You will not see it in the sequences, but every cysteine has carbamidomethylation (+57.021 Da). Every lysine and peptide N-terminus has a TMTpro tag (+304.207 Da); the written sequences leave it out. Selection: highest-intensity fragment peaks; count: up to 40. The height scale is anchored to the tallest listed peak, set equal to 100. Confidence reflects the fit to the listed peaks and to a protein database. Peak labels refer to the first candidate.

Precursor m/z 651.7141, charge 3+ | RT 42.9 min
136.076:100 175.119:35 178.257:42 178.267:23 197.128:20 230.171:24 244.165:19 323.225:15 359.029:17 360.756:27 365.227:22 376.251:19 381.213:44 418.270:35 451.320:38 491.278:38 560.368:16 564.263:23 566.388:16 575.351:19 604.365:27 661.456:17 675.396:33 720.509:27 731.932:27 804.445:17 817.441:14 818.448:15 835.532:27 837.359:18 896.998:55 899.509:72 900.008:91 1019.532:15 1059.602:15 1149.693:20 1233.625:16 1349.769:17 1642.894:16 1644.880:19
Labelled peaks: 175.12 is y1 | 720.51 is y3 | 360.76 is y3^2 | 835.53 is y4 | 418.27 is y4^2 | 1149.69 is y7 | 575.35 is y7^2 | 1349.77 is y9 | 731.93 is y10^2 | 376.25 is b1 | 491.28 is b2 | 604.37 is b3 | 675.40 is b4 | 804.45 is b5 | 1019.53 is b7 | 1233.63 is b9
Peptide candidates: {"ADIAESQVN(deam)KLR": "secure, 99%"}
Modifications: deamidation on N9
Matched intensity: 35%
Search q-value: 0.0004
Precursor neutral mass: 1952.120 Da
Order not shown by the fragments: S6-Q7, K10-L11

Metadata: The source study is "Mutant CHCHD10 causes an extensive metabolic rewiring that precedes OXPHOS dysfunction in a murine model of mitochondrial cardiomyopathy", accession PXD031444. The sample was taken from Mus musculus. Experimental condition: material: heart. The digest was prepared with trypsin. Acquisition: HCD on Orbitrap Fusion Lumos.